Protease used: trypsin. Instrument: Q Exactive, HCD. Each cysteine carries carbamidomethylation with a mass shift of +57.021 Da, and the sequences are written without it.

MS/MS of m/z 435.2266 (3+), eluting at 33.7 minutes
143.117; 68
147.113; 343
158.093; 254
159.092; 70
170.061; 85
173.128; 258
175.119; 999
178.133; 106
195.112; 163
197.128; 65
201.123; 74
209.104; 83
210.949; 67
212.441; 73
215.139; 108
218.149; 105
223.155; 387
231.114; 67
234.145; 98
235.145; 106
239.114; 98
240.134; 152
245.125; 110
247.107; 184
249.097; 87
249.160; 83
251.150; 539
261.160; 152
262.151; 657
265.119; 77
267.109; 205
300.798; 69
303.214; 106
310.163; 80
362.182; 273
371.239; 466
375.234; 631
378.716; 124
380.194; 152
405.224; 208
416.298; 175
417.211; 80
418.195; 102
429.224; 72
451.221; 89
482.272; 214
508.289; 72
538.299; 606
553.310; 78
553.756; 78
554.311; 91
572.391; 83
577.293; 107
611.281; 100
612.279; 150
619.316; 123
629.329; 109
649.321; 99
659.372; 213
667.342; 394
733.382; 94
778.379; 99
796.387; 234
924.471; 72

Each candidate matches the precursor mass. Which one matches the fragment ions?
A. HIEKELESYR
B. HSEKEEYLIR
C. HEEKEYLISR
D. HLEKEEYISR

The answer is HLEKEEYISR, option D. The counts of b and y ions that match are 7 for A, 2 for B, 4 for C and 10 for D.

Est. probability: 99%
Explained peaks: y1 = 175.119, y2 = 262.151, y3 = 375.234, y4 = 538.299, b2 = 251.150, y5 = 667.342, a2 = 223.155, b3-H2O = 362.182, internal IS-CO = 173.128, y1-NH3 = 158.093, y6 = 796.387, b3 = 380.194, b5-H2O = 619.316, y2-NH3 = 245.125, y6-H2O = 778.379, b5-H2O++ = 310.163, internal IS = 201.123, prec-H2O+++ = 429.224, b4 = 508.289, y7 = 924.471